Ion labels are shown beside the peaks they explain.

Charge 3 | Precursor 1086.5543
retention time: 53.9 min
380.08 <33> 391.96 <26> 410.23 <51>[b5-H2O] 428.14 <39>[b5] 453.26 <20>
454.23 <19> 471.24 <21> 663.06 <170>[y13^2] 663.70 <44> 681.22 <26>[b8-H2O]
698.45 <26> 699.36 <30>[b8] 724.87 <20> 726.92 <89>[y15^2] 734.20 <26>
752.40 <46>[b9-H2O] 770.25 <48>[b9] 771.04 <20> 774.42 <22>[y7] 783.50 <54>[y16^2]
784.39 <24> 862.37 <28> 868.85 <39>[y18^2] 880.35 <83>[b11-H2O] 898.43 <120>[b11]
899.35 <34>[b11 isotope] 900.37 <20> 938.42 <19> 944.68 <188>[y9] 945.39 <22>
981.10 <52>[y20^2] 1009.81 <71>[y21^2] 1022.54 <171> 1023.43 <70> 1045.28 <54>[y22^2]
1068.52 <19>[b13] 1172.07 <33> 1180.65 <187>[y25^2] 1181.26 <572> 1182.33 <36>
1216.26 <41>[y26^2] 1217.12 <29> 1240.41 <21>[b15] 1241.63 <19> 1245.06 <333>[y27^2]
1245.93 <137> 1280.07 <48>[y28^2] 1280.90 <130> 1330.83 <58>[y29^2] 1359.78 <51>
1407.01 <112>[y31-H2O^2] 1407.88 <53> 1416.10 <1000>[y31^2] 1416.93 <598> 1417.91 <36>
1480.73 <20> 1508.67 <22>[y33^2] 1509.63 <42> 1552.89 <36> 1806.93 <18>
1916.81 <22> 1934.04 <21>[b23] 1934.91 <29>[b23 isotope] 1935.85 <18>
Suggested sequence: GPSGEP[Oxidation]GTAGAP[Oxidation]GTAGPQGLLGAPGILGLP[Oxidation]GSRGER
Match confidence: 0.55
Alternative assignments: GPSGEP[Oxidation]GTAGAP[Oxidation]GTAGPQGLLGAP[Oxidation]GILGLPGSRGER (0.15)
Same sequence; the site is what is uncertain.
Measured neutral mass: 3256.641 Da

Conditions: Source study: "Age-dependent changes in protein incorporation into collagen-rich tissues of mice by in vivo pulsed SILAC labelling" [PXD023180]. The sample originates from Mus musculus. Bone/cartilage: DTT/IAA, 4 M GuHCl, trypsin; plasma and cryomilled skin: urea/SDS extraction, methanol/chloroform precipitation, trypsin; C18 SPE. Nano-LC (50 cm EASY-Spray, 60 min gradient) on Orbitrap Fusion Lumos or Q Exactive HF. The peptides result from digestion with trypsin. For these spectra the fragmentation method was CID. Low-resolution MS/MS; allow 0.5 m/z on fragment masses.